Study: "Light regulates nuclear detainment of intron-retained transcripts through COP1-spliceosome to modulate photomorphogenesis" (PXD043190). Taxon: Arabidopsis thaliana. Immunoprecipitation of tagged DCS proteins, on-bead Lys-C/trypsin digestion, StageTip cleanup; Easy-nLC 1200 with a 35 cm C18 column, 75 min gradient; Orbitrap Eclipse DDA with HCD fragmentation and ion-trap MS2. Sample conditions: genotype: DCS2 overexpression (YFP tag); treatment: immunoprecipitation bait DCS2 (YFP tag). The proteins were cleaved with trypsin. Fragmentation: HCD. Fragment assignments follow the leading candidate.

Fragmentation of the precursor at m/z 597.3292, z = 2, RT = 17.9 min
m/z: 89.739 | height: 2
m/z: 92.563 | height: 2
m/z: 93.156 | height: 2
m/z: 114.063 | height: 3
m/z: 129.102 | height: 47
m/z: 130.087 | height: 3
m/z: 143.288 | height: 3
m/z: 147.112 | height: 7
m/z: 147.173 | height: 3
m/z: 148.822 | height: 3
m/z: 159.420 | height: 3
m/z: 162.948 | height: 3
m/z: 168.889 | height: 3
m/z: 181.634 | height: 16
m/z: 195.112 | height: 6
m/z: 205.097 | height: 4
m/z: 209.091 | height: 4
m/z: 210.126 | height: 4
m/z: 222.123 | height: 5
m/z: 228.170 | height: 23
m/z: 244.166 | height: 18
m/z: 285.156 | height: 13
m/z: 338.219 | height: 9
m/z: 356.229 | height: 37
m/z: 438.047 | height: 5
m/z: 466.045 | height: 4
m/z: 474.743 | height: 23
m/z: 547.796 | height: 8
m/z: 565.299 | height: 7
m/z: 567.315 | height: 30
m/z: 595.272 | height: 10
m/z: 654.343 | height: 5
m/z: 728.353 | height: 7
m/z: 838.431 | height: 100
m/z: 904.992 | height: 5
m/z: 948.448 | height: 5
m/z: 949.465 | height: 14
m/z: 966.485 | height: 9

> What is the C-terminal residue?
Residue: lysine (K).

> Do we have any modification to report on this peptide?
No, none.

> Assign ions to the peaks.
y1-H2O: 129.102
y1-NH3: 130.087
y1: 147.112
int(PP): 195.112
b2: 228.170
y2: 244.166
b3-H2O: 338.219
b3: 356.229
y9-H2O++: 474.743
y10++: 547.796
y5: 567.315
int(PSSPPE): 595.272
y6: 654.343
y8: 838.431
y9-NH3: 949.465
y9: 966.485

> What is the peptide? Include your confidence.
VKQPSSPPEPK
Match confidence: very high, 99%
Alternatives: none in contention

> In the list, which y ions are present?
y1, y2, y5, y6, y8, y9 and y10.

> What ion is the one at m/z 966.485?
The ion at m/z 966.485 is y9, corresponding to the last 9 residues (QPSSPPEPK), charge 1+.

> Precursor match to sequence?
By calculation the m/z is 597.3299, which means an error of -1.1 ppm.